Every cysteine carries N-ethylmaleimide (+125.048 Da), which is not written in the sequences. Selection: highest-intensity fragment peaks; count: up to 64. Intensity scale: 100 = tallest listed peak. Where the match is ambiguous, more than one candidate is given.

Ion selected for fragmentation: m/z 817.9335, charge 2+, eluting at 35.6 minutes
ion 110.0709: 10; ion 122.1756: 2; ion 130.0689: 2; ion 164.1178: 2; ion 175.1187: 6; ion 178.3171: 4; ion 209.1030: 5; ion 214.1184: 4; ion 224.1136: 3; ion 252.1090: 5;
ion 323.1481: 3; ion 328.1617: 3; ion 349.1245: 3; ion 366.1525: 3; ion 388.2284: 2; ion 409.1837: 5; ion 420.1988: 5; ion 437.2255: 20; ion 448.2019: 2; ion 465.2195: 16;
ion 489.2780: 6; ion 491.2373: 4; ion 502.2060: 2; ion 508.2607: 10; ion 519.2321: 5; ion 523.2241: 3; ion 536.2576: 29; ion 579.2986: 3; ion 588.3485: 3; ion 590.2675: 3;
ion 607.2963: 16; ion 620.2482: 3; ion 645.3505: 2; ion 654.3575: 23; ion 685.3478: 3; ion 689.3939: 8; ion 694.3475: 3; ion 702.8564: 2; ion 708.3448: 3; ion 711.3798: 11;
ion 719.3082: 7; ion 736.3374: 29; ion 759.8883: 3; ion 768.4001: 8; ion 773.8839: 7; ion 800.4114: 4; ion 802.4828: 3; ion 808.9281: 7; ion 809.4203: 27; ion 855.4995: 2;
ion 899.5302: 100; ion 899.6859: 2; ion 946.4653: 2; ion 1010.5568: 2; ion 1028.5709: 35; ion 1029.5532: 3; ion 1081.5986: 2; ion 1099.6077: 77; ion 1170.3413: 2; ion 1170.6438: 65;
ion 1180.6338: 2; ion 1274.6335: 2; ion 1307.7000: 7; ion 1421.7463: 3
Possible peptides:
- VNNHAAEPITVTNVR | 0.99
Modifications: none; Molecular formula: C69H115N23O23; Precursor mass error: -0.7 ppm; Matched intensity: 90%; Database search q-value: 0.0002; Protein: BY PROTMAP: gi|472581179|gb|EMS18928.1| signal sequence receptor alpha chain [Rhodosporidium toruloides NP11] gi|647402825|emb|CDR49026.1| RHTO0S22e01552g1_1 [Rhodosporidium toruloides] (FGENESH: predicted gene_15.151, A0A0K3CMZ9); Observed mass: 1633.852 Da; Residues whose order the peaks leave open: N13-V14
Explained peaks:
110.0709  H immonium
175.1187  y1+
209.1030  int. HA
214.1184  b2+
224.1136  int. NH-CO
252.1090  int. NH
323.1481  int. NHA
328.1617  b3+
366.1525  int. NNH
388.2284  y3+
409.1837  int. HAAE
437.2255  a4+
465.2195  b4+
489.2780  y4+
508.2607  a5+
519.2321  b5-NH3+
536.2576  b5+
579.2986  a6+
588.3485  y5+
590.2675  b6-NH3+
607.2963  b6+
645.3505  y12-H2O++
654.3575  y12++
689.3939  y6+
702.8564  y13-NH3++
708.3448  a7+
711.3798  y13++
719.3082  b7-NH3+
736.3374  b7+
759.8883  y14-NH3++
768.4001  y14++
802.4828  y7+
808.9281  prec-H2O++
809.4203  prec-NH3++
899.5302  y8+
946.4653  b9+
1010.5568  y9-H2O+
1028.5709  y9+
1081.5986  y10-H2O+
1099.6077  y10+
1170.6438  y11+
1307.7000  y12+
1421.7463  y13+

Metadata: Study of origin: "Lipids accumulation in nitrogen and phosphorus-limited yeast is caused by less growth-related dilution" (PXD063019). The study covers Yarrowia lipolytica and Rhodotorula toruloides. Experimental condition: strain: IFO0880; material: cells; method: label-free data-dependent acquisition, Orbitrap Fusion Lumos. Proteins were proteolysed with trypsin. Ions fragmented via HCD.